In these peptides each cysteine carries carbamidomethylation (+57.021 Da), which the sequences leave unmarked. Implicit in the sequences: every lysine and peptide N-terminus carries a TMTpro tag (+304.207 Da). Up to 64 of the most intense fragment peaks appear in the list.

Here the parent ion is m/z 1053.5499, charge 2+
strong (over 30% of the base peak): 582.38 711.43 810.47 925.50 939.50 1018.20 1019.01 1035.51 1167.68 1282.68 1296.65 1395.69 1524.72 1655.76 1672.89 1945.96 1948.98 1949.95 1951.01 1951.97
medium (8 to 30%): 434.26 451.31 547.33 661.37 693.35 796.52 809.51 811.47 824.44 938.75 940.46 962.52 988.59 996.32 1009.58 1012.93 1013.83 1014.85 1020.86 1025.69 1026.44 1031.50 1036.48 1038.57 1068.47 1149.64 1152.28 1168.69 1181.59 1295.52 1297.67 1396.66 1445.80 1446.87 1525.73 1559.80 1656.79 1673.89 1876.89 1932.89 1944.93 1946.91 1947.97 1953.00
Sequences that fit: {"ELNYDELDVEMK": "99%"}
Modified residues: only the fixed ones
Elemental formula: C80[13C]14H150N16[15N]4O31S
Calculated monoisotopic mass: 2105.0848 Da
Precursor error: +0.2 ppm
Backbone bonds with an ion: 11 of 11
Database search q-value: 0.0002
Organism: Homo sapiens
Measured neutral mass: 2105.085 Da
Matched peaks: 434.26 is b1; 451.31 is y1; 547.33 is b2; 582.38 is y2; 661.37 is b3; 693.35 is y3-H2O; 711.43 is y3; 796.52 is a4; 810.47 is y4; 811.47 is y4 13C; 824.44 is b4; 925.50 is y5; 939.50 is b5; 940.46 is b5 13C; 1038.57 is y6; 1068.47 is b6; 1149.64 is y7-H2O; 1167.68 is y7; 1168.69 is y7 13C; 1181.59 is b7; 1282.68 is y8; 1296.65 is b8; 1297.67 is b8 13C; 1395.69 is b9; 1396.66 is b9 13C; 1445.80 is y9; 1446.87 is y9 13C; 1524.72 is b10; 1525.73 is b10 13C; 1559.80 is y10; 1655.76 is b11; 1656.79 is b11 13C; 1672.89 is y11; 1673.89 is y11 13C

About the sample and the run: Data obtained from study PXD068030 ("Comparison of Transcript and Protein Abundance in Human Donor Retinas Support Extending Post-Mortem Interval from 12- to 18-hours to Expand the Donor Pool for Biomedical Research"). The sample was obtained from Homo sapiens. The sample: material: retina (macular punch inferior to fovea); mixed in multiplex: post-mortem interval 12 h and 18 h, 7 donors; fraction: high pH fraction 21% acetonitrile. Proteins were proteolysed with trypsin. The instrument was Orbitrap Eclipse, and the fragmentation method was CID. Fragment m/z values are accurate only to about 0.5.